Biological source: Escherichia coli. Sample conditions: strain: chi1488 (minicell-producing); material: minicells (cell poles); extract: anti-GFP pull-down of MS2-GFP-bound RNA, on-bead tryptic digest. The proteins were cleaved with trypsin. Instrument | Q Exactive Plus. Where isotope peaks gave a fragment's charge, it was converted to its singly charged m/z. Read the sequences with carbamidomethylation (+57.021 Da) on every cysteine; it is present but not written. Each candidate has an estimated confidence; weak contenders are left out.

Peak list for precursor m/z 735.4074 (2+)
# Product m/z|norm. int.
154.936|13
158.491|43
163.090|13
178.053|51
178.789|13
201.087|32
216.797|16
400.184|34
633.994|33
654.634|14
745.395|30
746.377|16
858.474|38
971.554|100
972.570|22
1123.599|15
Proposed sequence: AEAQVIIEQANKR
Confidence: highly likely, 90%
Modifications: none | Elemental formula: C62H108N20O21 | Calculated mass: 1468.7998 Da | Precursor error: +0.3 ppm | Matched intensity: 48% | Backbone bonds with an ion: 5 of 12 | Protein match: ATP synthase subunit b (atpF, P0ABA2) | Location: 70-82 | Taxon: Escherichia coli | Precursor neutral mass: 1468.800 Da | Order not fixed by the main ion series: A1-E2, A3-Q4, E8-R13
Assigned peaks: 745.395 y_6 | 858.474 y_7 | 971.554 y_8 | 201.087 b_2 | 400.184 b_4